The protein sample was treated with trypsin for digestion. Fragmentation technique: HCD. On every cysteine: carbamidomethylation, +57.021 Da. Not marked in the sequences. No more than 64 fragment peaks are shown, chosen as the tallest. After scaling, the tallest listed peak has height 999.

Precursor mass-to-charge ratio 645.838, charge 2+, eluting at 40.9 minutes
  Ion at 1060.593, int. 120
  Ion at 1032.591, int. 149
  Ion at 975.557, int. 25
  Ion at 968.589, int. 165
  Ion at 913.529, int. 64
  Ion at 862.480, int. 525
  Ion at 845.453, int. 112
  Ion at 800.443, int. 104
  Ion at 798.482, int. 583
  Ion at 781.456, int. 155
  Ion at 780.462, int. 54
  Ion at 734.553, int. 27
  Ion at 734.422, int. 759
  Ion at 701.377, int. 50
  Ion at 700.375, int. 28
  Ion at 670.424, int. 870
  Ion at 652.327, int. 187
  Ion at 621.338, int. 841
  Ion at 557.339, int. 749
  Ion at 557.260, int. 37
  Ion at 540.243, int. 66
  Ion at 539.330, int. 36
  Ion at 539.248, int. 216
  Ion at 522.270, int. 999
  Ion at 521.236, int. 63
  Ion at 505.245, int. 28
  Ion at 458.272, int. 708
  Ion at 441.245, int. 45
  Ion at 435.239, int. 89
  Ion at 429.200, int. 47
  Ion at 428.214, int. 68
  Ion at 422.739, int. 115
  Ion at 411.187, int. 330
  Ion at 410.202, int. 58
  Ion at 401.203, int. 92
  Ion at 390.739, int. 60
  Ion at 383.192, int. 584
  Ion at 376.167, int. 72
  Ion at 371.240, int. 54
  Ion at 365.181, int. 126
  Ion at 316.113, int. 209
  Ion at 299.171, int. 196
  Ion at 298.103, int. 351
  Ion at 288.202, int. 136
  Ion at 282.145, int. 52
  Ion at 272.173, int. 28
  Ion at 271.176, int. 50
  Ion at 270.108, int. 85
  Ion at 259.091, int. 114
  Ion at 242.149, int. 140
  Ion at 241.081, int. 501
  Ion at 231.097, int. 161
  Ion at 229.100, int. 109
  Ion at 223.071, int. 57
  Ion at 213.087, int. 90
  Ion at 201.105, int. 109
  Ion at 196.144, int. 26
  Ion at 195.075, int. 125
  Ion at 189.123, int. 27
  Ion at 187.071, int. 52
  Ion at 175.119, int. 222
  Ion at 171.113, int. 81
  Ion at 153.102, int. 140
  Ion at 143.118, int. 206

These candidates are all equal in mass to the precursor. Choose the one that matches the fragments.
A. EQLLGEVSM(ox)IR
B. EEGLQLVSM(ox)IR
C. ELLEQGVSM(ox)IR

Choice B, EEGLQLVSM(ox)IR. Matched b and y ions by option: 5 for A, 13 for B and 5 for C.

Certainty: 99%
Assignments:
- 143.118: int. GL-CO
- 171.113: int. GL
- 175.119: y1
- 187.071: int. EG
- 231.097: a2
- 241.081: b2-H2O
- 242.149: int. LQ
- 259.091: b2
- 271.176: y2-NH3
- 288.202: y2
- 298.103: b3-H2O
- 299.171: int. GLQ
- 316.113: b3
- 371.240: y3-CH4SO
- 401.203: a4
- 411.187: b4-H2O
- 422.739: y7-H2O 2+
- 428.214: int. EGLQ
- 429.200: b4
- 435.239: y3
- 458.272: y4-CH4SO
- 505.245: y4-NH3
- 522.270: y4
- 539.248: b5-H2O
- 557.260: b5
- 557.339: y5-CH4SO
- 621.338: y5
- 652.327: b6-H2O
- 670.424: y6-CH4SO
- 734.422: y6
- 798.482: y7-CH4SO
- 845.453: y7-NH3
- 862.480: y7
- 968.589: y9-CH4SO
- 975.557: y8
- 1032.591: y9